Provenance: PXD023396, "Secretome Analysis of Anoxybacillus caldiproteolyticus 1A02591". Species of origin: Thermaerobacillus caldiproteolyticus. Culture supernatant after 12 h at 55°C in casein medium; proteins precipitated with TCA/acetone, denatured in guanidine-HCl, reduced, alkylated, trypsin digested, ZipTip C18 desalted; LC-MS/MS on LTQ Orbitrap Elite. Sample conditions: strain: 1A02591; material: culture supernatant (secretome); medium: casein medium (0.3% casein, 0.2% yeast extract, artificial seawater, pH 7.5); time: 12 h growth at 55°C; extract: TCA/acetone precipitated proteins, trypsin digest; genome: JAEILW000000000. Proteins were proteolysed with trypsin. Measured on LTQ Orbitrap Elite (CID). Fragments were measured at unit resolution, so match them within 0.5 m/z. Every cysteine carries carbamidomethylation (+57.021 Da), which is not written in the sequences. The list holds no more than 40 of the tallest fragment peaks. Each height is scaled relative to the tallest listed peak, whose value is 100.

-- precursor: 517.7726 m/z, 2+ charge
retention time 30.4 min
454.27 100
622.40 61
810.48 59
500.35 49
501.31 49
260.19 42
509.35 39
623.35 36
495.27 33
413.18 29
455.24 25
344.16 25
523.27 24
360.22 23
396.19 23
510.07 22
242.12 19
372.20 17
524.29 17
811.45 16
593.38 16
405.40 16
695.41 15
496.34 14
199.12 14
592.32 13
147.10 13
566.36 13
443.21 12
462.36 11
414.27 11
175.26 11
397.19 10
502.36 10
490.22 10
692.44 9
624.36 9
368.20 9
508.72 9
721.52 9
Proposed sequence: AGANVVYGQR - 0.99
Modified residues: none
Elemental formula: C44H71N15O14
Calculated monoisotopic mass: 1033.5305 Da
Precursor error: +0.1 ppm
Intensity explained: 26%
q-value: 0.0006
Protein: Ribonuclease J (rnj, A0A7V9Z9K5)
Residues: 352-361
Organism: Thermaerobacillus caldiproteolyticus
Measured neutral mass: 1033.531 Da
Assigned peaks: y1 (175.26), y3 (360.22), y4 (523.27), y5 (622.40), y6 (721.52), b5 (413.18), b5-NH3 (396.19), b6-NH3 (495.27), precursor-H2O++ (508.72), b5 iso1 (414.27), b6-NH3 iso1 (496.34)